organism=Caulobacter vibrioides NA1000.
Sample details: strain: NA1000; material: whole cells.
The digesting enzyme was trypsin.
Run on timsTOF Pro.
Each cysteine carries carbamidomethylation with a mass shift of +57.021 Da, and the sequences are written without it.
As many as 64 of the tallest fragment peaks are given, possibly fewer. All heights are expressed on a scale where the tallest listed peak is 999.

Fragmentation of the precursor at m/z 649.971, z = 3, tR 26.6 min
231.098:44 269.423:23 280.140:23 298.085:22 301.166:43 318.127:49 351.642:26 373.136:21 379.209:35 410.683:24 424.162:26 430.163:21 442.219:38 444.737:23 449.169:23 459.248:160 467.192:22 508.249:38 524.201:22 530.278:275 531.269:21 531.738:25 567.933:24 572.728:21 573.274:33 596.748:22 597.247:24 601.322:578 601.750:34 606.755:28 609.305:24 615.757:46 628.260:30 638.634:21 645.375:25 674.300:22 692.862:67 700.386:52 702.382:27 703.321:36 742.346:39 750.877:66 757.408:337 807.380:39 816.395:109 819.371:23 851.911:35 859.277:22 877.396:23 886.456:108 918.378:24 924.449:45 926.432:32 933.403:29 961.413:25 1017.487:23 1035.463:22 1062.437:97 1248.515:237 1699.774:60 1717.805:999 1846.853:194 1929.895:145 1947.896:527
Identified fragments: [(459.248, "y3 +HFR"), (530.278, "y4 +A"), (601.322, "y5 +A"), (301.166, "y5(2+)"), (700.386, "y6 +V"), (757.408, "y7 +G"), (379.209, "y7(2+)"), (886.456, "y8 +E"), (508.249, "y9(2+) +E"), (692.862, "y12(2+) +RVN"), (1717.805, "y15 +SMD"), (573.274, "y15(3+)"), (1846.853, "y16 +E"), (231.098, "b2 +TE"), (318.127, "b3 +S"), (449.169, "b4 +M"), (819.371, "b7 +DRV"), (933.403, "b8 +N"), (1062.437, "b9 +E"), (531.738, "b9(2+)"), (1248.515, "b11 +EG"), (674.300, "b12(2+) +V"), (442.219, "y3-17"), (807.380, "y14-17(2+)"), (1699.774, "y15-18"), (351.642, "b6-18(2+)"), (615.757, "b11-18(2+)"), (1947.896, "p"), (280.140, "internal AAH"), (373.136, "internal NEE")]
Call: TESMDRVNEEGVAAHFR, probability 99%
Mods: none | Molecular formula: C80H126N26O29S | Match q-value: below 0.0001 | Source protein: GTP pyrophosphokinase rsh (spoT, A0A0H3C9W6) | Position in protein: 344-360 | Organism: Caulobacter vibrioides | Neutral mass: 1946.891 Da